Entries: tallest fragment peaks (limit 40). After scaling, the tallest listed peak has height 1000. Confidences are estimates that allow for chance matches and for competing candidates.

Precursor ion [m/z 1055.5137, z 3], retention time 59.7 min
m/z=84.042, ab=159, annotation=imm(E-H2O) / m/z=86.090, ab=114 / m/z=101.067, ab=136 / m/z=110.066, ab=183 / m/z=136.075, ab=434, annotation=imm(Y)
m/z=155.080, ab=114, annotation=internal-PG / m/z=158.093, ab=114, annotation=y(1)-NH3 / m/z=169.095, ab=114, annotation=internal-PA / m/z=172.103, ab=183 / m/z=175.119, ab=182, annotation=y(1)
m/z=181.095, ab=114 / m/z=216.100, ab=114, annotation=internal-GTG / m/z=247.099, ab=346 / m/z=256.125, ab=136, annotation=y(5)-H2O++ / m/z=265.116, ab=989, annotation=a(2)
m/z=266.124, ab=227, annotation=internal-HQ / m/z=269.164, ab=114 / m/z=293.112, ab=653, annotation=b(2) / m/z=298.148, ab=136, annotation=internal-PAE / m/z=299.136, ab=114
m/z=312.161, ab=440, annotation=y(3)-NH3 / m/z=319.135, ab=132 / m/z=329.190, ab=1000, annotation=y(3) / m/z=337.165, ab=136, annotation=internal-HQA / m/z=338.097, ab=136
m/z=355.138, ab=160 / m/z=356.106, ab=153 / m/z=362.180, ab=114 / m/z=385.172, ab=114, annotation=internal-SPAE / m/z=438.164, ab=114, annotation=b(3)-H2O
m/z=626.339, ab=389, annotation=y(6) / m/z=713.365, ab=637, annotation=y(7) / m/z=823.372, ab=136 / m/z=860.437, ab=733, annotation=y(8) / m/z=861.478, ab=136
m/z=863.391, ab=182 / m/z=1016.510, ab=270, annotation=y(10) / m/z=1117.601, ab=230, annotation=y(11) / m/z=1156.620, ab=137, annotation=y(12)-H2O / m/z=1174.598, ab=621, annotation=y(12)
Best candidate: EYYEQDEELHQALTQIGTGVFSPAEPGR (probable)
Molecular formula: C139H206N36O49 | Matched intensity: 77% | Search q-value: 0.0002 | Precursor neutral mass: 3163.519 Da | Residues whose order the peaks leave open: E1-Y2, Y3-I16, G19-V20, P23-E25, P26-G27

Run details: Digestion of the proteins employed trypsin.